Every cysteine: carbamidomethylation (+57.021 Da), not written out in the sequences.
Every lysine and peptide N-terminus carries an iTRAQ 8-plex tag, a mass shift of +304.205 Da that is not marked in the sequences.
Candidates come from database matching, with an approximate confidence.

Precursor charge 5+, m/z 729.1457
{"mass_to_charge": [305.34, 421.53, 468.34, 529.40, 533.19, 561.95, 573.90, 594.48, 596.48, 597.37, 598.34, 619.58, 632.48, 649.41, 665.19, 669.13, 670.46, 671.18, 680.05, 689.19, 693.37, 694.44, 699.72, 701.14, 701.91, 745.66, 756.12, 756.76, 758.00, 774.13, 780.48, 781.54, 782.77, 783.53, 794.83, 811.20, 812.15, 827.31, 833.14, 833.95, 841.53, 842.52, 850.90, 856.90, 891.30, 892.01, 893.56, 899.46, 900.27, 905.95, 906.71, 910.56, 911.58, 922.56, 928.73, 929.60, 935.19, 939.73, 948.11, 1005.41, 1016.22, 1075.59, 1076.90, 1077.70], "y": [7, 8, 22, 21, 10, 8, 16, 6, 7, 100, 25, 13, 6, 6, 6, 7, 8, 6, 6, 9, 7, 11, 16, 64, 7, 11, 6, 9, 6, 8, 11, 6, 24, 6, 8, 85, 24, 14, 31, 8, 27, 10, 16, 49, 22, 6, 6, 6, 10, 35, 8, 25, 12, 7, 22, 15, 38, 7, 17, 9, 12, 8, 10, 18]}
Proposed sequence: YEPFSFADDIGSNNCGYYDLQAVLTHQGR (99%)
Modified residues: only the fixed ones
Monoisotopic mass: 3640.6836 Da
Intensity explained: 49%
Backbone bonds with an ion: 15 of 28
Source protein: Ubiquitin carboxyl-terminal hydrolase (Usp14, Q5U2N2)
Observed mass: 3640.692 Da
Order not fixed by the main ion series: S5-F6, D8-G11, G16-Y17, L20-L24, T25-R29
Fragment matches:
- 598.34: y5
- 561.95: y10^2
- 619.58: y11^2
- 701.14: y12^2
- 811.20: y14^2
- 891.30: y15^2
- 948.11: y16^2
- 1005.41: y17^2
- 670.46: y17^3
- 699.72: y18^3
- 833.14: y22^3
- 468.34: b1
- 597.37: b2
- 694.44: b3
- 841.53: b4
- 1075.59: b6
- 910.56: b5-18
- 922.56: b14-18^2
- 842.52: b4 13C
- 911.58: b5-18 13C

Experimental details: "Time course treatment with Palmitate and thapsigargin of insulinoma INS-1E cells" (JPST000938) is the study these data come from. The sample derives from Rattus rattus. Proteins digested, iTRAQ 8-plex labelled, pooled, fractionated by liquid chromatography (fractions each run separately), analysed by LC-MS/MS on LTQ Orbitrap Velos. Sample details: material: INS-1E insulinoma cells; strain: INS-1E. Digest: trypsin. How were the spectra acquired? On LTQ Orbitrap Velos, using CID. MS2 resolution: low (0.5 m/z tolerance).